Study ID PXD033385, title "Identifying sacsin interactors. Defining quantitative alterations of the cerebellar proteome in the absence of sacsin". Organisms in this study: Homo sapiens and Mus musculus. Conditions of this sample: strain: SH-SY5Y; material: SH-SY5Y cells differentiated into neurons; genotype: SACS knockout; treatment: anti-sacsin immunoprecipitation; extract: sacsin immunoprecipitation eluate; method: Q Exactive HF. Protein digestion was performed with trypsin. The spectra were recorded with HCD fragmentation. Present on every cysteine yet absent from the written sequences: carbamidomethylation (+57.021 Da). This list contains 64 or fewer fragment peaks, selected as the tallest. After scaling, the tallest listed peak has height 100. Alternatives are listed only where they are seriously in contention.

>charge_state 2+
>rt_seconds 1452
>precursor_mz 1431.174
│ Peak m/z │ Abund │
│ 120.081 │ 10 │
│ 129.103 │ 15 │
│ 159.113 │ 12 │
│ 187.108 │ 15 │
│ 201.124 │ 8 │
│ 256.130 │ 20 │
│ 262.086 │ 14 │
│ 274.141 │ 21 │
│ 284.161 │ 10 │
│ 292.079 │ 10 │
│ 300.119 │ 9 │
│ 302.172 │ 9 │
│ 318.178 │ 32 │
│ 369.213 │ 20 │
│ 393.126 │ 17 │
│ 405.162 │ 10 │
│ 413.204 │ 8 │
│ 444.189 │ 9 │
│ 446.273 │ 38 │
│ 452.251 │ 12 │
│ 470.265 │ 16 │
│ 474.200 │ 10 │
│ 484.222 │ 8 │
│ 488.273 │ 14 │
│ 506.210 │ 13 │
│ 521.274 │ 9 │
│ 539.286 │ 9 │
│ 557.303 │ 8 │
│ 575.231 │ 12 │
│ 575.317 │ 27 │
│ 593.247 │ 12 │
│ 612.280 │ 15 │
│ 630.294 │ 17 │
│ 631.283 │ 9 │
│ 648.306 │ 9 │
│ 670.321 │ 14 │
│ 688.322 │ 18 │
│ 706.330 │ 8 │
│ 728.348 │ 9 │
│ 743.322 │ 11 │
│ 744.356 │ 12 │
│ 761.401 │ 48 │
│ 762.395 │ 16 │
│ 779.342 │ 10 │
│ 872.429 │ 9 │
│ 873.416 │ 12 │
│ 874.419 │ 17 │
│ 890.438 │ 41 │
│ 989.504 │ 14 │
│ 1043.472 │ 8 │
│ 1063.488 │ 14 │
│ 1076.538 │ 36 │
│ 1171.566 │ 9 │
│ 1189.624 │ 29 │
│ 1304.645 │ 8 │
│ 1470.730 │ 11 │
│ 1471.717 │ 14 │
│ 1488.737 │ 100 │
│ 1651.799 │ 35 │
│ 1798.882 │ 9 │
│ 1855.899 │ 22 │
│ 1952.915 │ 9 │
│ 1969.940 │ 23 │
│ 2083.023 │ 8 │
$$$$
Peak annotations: imm(F) at 120.08 | y1-H2O at 129.10 | a2 at 159.11 | b2 at 187.11 | int SL at 201.12 | b3-H2O at 256.13 | int TC at 262.09 | b3 at 274.14 | int SLT-H2O at 284.16 | int CM at 292.08 | int PSD at 300.12 | int SLT at 302.17 | y3 at 318.18 | b4-H2O at 369.21 | int TCM at 393.13 | int CMI at 405.16 | int PSDI at 413.20 | y4 at 446.27 | b5-H2O at 470.27 | b5 at 488.27 | int LTCM at 506.21 | y5-H2O at 557.30 | y5 at 575.32 | b6-H2O at 630.29 | b6 at 648.31 | y6 at 761.40 | b7 at 779.34 | y7-H2O at 872.43 | y7-NH3 at 873.42 | b8-H2O at 874.42 | y7 at 890.44 | y8 at 989.50 | b10 at 1063.49 | y9 at 1076.54 | y10 at 1189.62 | y11 at 1304.65 | y13-H2O at 1470.73 | y13-NH3 at 1471.72 | y13 at 1488.74 | y14 at 1651.80 | y15 at 1798.88 | y16 at 1855.90 | y17-NH3 at 1952.92 | y17 at 1969.94 | y18 at 2083.02
Best match: SVSLTCMINGFYPSDISVEWEKNGK
Match confidence: confident, 99%
Formula: C126H193N31O41S2
Intensity explained: 80%
Bonds covered: 19 of 24
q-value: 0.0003
Order not shown by the fragments: S1-V2, L4-T5, P13-S14, N23-K25